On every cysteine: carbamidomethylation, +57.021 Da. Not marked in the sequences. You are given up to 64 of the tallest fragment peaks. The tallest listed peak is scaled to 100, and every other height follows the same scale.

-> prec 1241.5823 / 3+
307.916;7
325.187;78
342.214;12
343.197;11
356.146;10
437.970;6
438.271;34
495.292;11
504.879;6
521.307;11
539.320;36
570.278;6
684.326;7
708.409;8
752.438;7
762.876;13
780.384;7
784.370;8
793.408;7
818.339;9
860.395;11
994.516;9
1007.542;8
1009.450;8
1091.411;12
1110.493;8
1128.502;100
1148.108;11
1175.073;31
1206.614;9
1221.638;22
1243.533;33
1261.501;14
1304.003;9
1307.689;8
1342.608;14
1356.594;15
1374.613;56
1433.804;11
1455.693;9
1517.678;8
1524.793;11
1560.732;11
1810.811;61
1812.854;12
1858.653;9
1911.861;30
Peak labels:
mz,ion
818.339,y7
1128.502,y10
1243.533,y11
1342.608,y12
1455.693,y13
1810.811,y16
1911.861,y17
1175.073,y21++
1091.411,b9
1261.501,b11
1374.613,b12
1110.493,y10-H2O
1356.594,b12-H2O
325.187,internal PQV
356.146,internal PEE
438.271,internal IPQV
539.320,internal PQVIT
Match: EAM[Oxidation]QQADDWLGIPQVITPEEIVDPNVDEHSVMT
How sure: good, 90%
PTMs: oxidation on M3
Elemental formula: C160H248N40O58S2
Theoretical neutral mass: 3721.7128 Da
Mass error: +3.3 ppm
Bonds covered: 10 of 32
Organism: Homo sapiens
Measured neutral mass: 3721.725 Da
Stretches of unproven order: E1-W9, L10-G11, P13-I16, P18-E20, P24-V26, D27-T33

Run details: Sample origin: Homo sapiens. Recorded for this sample: material: lung tissue; clinical group: adjacent non-malignant lung tissue; method: nanoLC-MS/MS, Q Exactive Plus, data-dependent, label-free. The experiment used HCD for fragmentation.